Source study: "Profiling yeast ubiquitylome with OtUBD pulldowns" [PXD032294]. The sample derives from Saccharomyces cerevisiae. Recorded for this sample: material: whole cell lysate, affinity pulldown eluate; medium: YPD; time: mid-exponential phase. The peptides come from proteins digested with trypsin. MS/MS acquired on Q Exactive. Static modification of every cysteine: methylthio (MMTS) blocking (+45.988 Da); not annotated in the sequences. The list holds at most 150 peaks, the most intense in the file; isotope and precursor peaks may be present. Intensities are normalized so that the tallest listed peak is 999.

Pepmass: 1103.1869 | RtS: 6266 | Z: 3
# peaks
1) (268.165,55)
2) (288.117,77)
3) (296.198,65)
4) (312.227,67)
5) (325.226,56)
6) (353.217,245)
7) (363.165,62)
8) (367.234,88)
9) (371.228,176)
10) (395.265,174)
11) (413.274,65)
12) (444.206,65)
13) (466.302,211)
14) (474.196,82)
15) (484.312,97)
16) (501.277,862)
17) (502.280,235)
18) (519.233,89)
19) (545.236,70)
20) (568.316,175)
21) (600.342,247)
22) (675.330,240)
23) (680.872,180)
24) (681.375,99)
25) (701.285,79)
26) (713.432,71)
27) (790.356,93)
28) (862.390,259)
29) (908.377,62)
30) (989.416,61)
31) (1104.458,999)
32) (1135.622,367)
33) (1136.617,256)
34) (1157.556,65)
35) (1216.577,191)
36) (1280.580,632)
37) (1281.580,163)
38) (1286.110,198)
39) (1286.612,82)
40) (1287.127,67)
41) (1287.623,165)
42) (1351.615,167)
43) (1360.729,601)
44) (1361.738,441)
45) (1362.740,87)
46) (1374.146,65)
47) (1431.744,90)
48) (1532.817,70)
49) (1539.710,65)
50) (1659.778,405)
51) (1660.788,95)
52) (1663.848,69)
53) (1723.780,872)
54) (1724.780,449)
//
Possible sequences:
1) FGASEASSPYGQSM[+15.9949]LDMTAPQPTSHIVPTQR | 75%
2) FGASEASSPYGQSMLDM[+15.9949]TAPQPTSHIVPTQR | 15%
Same sequence; the site is what is uncertain.
Neutral mass: 3306.539 Da
Assignments for the first candidate:
501.277 y4
600.342 y5
713.432 y6
1135.622 y10
568.316 y10(2+)
1360.729 y12
680.872 y12(2+)
1431.744 y13
1532.817 y14
1663.848 y15
1286.110 y23(2+)
363.165 b4
474.196 b5-18
545.236 b6-18
288.117 ASE internal
502.280 y4 M+1
681.375 y12(2+) M+1
1136.617 y10 M+1
1286.612 y23(2+) M+1
1361.738 y12 M+1
1362.740 y12 M+2